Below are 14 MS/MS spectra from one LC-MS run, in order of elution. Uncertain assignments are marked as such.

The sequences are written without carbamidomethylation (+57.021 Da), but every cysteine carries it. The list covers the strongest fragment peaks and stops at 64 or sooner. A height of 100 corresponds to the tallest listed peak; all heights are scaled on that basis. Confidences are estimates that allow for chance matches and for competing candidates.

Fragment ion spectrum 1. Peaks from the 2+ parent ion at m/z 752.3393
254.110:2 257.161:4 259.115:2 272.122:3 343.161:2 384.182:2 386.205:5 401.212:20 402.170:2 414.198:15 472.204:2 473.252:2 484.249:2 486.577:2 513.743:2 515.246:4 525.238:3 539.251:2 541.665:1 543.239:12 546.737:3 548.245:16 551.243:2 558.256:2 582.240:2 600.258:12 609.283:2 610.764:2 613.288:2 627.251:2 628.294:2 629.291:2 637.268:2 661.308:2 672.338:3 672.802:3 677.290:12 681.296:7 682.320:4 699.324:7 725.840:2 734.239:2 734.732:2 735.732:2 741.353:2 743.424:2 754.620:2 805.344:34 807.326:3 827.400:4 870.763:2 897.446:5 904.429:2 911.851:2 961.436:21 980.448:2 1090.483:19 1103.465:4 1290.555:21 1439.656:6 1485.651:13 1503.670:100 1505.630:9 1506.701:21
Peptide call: AAAAEEGVQEM[+15.9949]PER
Assignment confidence: 99%
Alternative assignments: nothing close
PTMs: oxidation on M11
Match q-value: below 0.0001
Species: Akkermansia muciniphila
Marked peaks:
* 401.212 = y3
* 548.245 = y4
* 677.290 = y5
* 805.344 = y6
* 904.429 = y7
* 961.436 = y8
* 1090.483 = y9
* 1290.555 = y11
* 681.296 = y12++
* 414.198 = b5
* 543.239 = b6
* 600.258 = b7
* 699.324 = b8
* 827.400 = b9
* 1103.465 = b11
* 384.182 = y3-NH3
* 484.249 = y4-CH4SO
* 613.288 = y5-CH4SO
* 741.353 = y6-CH4SO
* 637.268 = y11-NH3++
* 672.802 = y12-NH3++
* 525.238 = b6-H2O
* 582.240 = b7-H2O
* 515.246 = a6
* 1503.670 = precursor
* 272.122 = int. AAE
* 343.161 = int. AAAE

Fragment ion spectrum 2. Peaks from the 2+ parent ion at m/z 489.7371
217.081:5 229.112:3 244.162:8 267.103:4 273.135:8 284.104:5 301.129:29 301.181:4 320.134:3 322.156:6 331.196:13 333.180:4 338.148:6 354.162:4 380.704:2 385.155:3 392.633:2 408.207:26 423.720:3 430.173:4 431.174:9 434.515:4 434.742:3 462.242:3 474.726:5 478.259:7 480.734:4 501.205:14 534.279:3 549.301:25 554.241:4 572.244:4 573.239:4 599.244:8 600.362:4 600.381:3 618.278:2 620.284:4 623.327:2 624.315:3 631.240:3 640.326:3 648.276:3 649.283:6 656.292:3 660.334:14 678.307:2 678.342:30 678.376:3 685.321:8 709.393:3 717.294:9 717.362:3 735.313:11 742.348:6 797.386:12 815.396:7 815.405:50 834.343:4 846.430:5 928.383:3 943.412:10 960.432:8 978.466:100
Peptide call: YHEAFSPK
Assignment confidence: 99%
Alternative assignments: nothing close
PTMs: none
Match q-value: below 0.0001
Species: Akkermansia muciniphila
Marked peaks:
* 244.162 = y2
* 331.196 = y3
* 478.259 = y4
* 549.301 = y5
* 678.342 = y6
* 815.405 = y7
* 408.207 = y7++
* 301.129 = b2
* 430.173 = b3
* 501.205 = b4
* 648.276 = b5
* 735.313 = b6
* 660.334 = y6-H2O
* 797.386 = y7-H2O
* 717.294 = b6-H2O
* 273.135 = a2
* 620.284 = a5
* 480.734 = precursor-H2O++
* 978.466 = precursor
* 320.134 = int. HEA-H2O
* 338.148 = int. HEA

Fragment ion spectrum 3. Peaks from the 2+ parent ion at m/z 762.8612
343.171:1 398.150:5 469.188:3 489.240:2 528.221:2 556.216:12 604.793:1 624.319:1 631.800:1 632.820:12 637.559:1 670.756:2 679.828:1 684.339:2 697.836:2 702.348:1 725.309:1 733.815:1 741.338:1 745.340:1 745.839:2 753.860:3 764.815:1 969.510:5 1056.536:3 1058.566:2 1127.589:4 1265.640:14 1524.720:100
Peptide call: MEHASPAVNVENAR
Assignment confidence: 90%
Alternative assignments: nothing close
PTMs: none
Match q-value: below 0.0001
Species: Akkermansia muciniphila
Marked peaks:
* 489.240 = y4
* 702.348 = y6
* 969.510 = y9
* 1056.536 = y10
* 1127.589 = y11
* 632.820 = y12++
* 398.150 = b3
* 469.188 = b4
* 556.216 = b5
* 343.171 = y3-NH3
* 684.339 = y6-H2O
* 624.319 = y12-NH3++
* 528.221 = a5
* 753.860 = precursor-H2O++
* 1524.720 = precursor

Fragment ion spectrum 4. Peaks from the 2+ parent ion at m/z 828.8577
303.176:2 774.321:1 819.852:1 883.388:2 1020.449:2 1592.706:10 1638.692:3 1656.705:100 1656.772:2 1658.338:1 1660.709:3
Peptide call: GM[+15.9949]MSTIHSYTNDQR
Assignment confidence: 30%
Alternative assignments: GMM[+15.9949]STIHSYTNDQR, 30%; another sequence or form, 40%
Marked peaks (best match):
* 303.176 = y2
* 883.388 = y7
* 1020.449 = y8
* 774.321 = b7
* 819.852 = precursor-H2O++
* 1656.705 = precursor

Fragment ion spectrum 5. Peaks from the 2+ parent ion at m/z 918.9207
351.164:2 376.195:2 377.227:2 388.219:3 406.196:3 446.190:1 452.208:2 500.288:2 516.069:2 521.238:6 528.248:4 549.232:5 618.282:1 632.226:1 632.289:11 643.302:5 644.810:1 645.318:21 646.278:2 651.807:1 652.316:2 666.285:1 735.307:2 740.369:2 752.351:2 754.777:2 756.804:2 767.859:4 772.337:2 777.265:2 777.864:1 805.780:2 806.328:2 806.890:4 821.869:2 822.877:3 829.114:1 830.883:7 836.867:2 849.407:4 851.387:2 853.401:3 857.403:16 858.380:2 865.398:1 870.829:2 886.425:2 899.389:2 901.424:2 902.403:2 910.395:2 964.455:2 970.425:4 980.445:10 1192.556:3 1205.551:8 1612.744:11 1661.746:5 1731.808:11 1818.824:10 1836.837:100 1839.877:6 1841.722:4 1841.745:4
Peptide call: IRETYGMEPQPETQAS
Assignment confidence: 90%
Alternative assignments: nothing close
PTMs: none
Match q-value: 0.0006
Species: Akkermansia muciniphila
Marked peaks:
* 406.196 = y4
* 632.289 = y6
* 857.403 = y8
* 500.288 = b4
* 980.445 = b8
* 1205.551 = b10
* 651.807 = b11++
* 830.883 = b14++
* 1731.808 = b15
* 643.302 = b11-NH3++
* 821.869 = b14-H2O++
* 910.395 = precursor-NH3++
* 1836.837 = precursor

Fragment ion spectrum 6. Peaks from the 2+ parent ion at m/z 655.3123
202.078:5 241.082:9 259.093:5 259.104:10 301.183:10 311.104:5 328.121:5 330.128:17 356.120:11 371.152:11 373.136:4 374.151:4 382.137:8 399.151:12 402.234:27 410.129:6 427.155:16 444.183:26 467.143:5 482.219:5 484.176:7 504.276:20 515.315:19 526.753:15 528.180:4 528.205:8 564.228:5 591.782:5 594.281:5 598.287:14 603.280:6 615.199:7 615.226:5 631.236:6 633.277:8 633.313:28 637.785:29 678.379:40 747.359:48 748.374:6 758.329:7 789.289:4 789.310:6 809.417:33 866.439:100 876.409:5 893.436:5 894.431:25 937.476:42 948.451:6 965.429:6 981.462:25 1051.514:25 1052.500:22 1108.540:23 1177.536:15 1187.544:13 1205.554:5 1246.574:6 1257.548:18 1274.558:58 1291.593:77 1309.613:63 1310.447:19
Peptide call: NSGNAGMYITGPK
Assignment confidence: 99%
Alternative assignments: nothing close
PTMs: none
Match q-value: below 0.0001
Species: Akkermansia muciniphila
Marked peaks:
* 301.183 = y3
* 402.234 = y4
* 515.315 = y5
* 678.379 = y6
* 809.417 = y7
* 866.439 = y8
* 937.476 = y9
* 1051.514 = y10
* 1108.540 = y11
* 598.287 = y12++
* 202.078 = b2
* 259.104 = b3
* 444.183 = b5
* 356.120 = b4-NH3
* 427.155 = b5-NH3
* 484.176 = b6-NH3
* 1309.613 = precursor
Apparently also in the isolation window: EEASFNETLDR, 2+, precursor 655.80. Ions: b2 259.093, b3 330.128, y4 504.276, b5 564.228, y5 633.313, y6 747.359, y7 894.431, y8 981.462, y9 1052.500

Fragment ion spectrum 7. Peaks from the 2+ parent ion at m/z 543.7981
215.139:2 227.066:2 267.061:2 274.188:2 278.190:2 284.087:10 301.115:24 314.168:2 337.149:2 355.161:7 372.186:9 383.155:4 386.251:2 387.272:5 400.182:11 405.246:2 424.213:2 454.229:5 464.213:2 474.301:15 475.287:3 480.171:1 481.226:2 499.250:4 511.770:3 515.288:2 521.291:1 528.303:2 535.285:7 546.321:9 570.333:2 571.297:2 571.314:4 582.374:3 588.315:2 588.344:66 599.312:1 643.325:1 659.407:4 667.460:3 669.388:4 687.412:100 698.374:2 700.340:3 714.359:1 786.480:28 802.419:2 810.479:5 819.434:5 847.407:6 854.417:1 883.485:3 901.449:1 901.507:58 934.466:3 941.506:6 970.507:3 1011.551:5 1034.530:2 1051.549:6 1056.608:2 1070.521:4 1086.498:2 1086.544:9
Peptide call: GQDVVNSIVR
Assignment confidence: 99%
Alternative assignments: nothing close
PTMs: none
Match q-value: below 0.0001
Species: Akkermansia muciniphila
Marked peaks:
* 274.188 = y2
* 387.272 = y3
* 474.301 = y4
* 588.344 = y5
* 687.412 = y6
* 786.480 = y7
* 901.507 = y8
* 515.288 = y9++
* 301.115 = b3
* 400.182 = b4
* 499.250 = b5
* 570.333 = y5-H2O
* 571.314 = y5-NH3
* 1011.551 = y9-H2O
* 284.087 = b3-NH3
* 383.155 = b4-NH3
* 372.186 = a4
* 535.285 = precursor-NH3++
* 314.168 = int. DVV
Apparently also in the isolation window: TRKPVLDCIAASGLK, 3+, precursor 543.64. Ions: b3 386.251, y5 475.287, y6 546.321, b5 582.374, y7 659.407, b7 810.479, y8 819.434, y9 934.466, b8 970.507

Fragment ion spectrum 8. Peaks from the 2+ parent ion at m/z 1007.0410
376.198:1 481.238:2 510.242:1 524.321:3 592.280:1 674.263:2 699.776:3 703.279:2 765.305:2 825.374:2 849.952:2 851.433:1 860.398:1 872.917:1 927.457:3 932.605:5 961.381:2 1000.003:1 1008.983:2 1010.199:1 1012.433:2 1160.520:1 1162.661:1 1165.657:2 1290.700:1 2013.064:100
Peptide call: [-17.0265]-QSPNVLTQDDPRPLPKPK
Assignment confidence: 60%
Alternative assignments: another sequence or form, 40%
Marked peaks:
* 932.605 = y8
* 524.321 = y9++
* 1162.661 = y10
* 851.433 = b8
* 1160.520 = b11-H2O

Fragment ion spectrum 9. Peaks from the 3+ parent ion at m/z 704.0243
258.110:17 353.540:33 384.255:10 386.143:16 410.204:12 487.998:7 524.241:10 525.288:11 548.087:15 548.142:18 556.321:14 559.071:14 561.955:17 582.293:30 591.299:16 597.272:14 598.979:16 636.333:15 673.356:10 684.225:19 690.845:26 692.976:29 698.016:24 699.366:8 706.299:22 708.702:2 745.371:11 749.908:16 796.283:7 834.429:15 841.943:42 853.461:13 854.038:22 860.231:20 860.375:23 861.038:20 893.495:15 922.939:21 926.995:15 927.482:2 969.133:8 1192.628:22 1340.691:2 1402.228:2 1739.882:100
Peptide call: EGALGWVQPIADKPGHYSGK
Assignment confidence: 90%
Alternative assignments: nothing close
PTMs: none
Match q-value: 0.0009
Species: Akkermansia muciniphila
Marked peaks:
* 591.299 = y5
* 745.371 = y7
* 699.366 = y13++
* 841.943 = y15++
* 1739.882 = y16
* 926.995 = y17++
* 258.110 = b3
* 690.845 = y13-NH3++
* 410.204 = b5-H2O

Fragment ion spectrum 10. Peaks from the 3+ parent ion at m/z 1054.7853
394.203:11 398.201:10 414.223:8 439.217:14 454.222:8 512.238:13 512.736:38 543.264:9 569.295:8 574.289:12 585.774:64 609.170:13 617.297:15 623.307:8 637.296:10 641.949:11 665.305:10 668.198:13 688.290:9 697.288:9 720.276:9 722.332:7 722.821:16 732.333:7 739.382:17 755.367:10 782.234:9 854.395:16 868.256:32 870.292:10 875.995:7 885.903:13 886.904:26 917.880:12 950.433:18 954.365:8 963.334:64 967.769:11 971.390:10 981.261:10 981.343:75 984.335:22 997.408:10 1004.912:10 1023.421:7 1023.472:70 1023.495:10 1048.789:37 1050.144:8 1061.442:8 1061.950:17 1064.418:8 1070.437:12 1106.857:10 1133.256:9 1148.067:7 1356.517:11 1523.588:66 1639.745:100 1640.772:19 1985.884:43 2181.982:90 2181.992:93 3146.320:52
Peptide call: MMCGEGDSIPVSQMPVDGTFPNGTSQYEK
Assignment confidence: 90%
Alternative assignments: nothing close
PTMs: only the fixed ones
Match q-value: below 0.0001
Species: Akkermansia muciniphila
Marked peaks:
* 439.217 = y3
* 755.367 = y6
* 1023.472 = y9
* 512.238 = y9++
* 585.774 = y10++
* 722.332 = y13++
* 1639.745 = y15
* 885.903 = y16++
* 1985.884 = y18
* 2181.992 = y20
* 1148.067 = y21++
* 868.256 = b8
* 981.343 = b9
* 1523.588 = b14
* 963.334 = b9-H2O
* 1048.789 = precursor-H2O+++

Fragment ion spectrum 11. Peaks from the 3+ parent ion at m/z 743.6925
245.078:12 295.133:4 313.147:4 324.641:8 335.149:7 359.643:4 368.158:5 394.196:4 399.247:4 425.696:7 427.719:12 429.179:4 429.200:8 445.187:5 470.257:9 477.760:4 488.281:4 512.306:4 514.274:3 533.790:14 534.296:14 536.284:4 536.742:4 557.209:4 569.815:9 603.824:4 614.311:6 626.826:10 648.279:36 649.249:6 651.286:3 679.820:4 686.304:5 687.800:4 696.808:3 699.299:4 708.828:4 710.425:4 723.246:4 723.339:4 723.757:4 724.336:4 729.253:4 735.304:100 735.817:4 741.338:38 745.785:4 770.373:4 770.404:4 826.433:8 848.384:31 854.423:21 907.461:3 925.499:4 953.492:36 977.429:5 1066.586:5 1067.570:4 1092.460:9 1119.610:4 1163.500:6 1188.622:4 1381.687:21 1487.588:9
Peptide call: LAEDPSQIVLADEISPDTCR
Assignment confidence: 99%
Alternative assignments: nothing close
PTMs: only the fixed ones
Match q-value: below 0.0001
Species: Akkermansia muciniphila
Marked peaks:
* 335.149 = y2
* 648.279 = y5
* 324.641 = y5++
* 735.304 = y6
* 368.158 = y6++
* 848.384 = y7
* 977.429 = y8
* 1092.460 = y9
* 1163.500 = y10
* 429.200 = b4
* 741.338 = b7
* 854.423 = b8
* 953.492 = b9
* 1066.586 = b10
* 1381.687 = b13
* 359.643 = y6-NH3++
* 679.820 = y12-NH3++
* 723.339 = b7-H2O
* 1119.610 = b11-H2O
* 826.433 = a8
* 925.499 = a9
* 245.078 = int. ED
* 313.147 = int. PSQ

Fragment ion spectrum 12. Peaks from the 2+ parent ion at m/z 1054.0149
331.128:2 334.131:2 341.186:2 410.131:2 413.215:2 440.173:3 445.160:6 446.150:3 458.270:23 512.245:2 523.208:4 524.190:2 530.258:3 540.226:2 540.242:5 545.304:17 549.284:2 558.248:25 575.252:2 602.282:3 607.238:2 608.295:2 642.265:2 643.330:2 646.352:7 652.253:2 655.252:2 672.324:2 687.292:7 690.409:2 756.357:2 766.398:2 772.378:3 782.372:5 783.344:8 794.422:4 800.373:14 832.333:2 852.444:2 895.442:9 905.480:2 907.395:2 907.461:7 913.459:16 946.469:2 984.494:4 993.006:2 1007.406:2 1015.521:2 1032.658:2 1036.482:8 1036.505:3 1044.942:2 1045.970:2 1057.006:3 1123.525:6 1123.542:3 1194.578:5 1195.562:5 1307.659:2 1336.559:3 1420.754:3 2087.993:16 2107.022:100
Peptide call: ESNNIELIASENFTSPSVR
Assignment confidence: 99%
Alternative assignments: nothing close
PTMs: none
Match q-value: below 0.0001
Species: Akkermansia muciniphila
Marked peaks:
* 458.270 = y4
* 545.304 = y5
* 646.352 = y6
* 907.461 = y8
* 1036.505 = y9
* 1123.542 = y10
* 1194.578 = y11
* 1307.659 = y12
* 1420.754 = y13
* 331.128 = b3
* 445.160 = b4
* 558.248 = b5
* 687.292 = b6
* 800.373 = b7
* 913.459 = b8
* 984.494 = b9
* 766.398 = y14-H2O++
* 540.242 = b5-H2O
* 782.372 = b7-H2O
* 783.344 = b7-NH3
* 895.442 = b8-H2O
* 530.258 = a5
* 772.378 = a7
* 2107.022 = precursor

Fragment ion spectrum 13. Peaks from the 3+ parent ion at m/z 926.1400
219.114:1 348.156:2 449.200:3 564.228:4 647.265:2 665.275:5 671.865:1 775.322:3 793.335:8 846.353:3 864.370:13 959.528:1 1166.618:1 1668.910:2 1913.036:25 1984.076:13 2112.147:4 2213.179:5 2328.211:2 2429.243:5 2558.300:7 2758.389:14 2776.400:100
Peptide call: AFETDTQAPFGGVIVVNRPMTEGLAR
Assignment confidence: 90%
Alternative assignments: nothing close
PTMs: none
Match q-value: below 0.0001
Species: Akkermansia muciniphila
Marked peaks:
* 671.865 = y12++
* 1668.910 = y16
* 1913.036 = y18
* 1984.076 = y19
* 2112.147 = y20
* 2213.179 = y21
* 2328.211 = y22
* 2429.243 = y23
* 2558.300 = y24
* 219.114 = b2
* 348.156 = b3
* 449.200 = b4
* 564.228 = b5
* 665.275 = b6
* 793.335 = b7
* 864.370 = b8
* 647.265 = b6-H2O
* 775.322 = b7-H2O
* 846.353 = b8-H2O
* 2776.400 = precursor

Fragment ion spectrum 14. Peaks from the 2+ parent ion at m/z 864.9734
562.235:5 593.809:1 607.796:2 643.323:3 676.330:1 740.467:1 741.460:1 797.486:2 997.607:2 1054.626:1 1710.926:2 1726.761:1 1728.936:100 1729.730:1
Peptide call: HGGFYLGSIGGPAAILAK
Assignment confidence: 90%
Alternative assignments: nothing close
PTMs: none
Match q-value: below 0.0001
Species: Akkermansia muciniphila
Marked peaks:
* 740.467 = y8
* 797.486 = y9
* 997.607 = y11
* 1054.626 = y12
* 562.235 = b5
* 607.796 = b13++
* 643.323 = b14++
* 1728.936 = precursor

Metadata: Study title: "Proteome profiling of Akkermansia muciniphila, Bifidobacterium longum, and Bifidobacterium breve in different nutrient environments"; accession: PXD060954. Species: Akkermansia muciniphila ATCC BAA-835. Sample conditions: strain: ATCC BAA-835; treatment: monoculture; medium: BHI base medium; material: cell pellet; time: 24 h. Digestion protease: trypsin. Spectra were acquired on timsTOF Pro.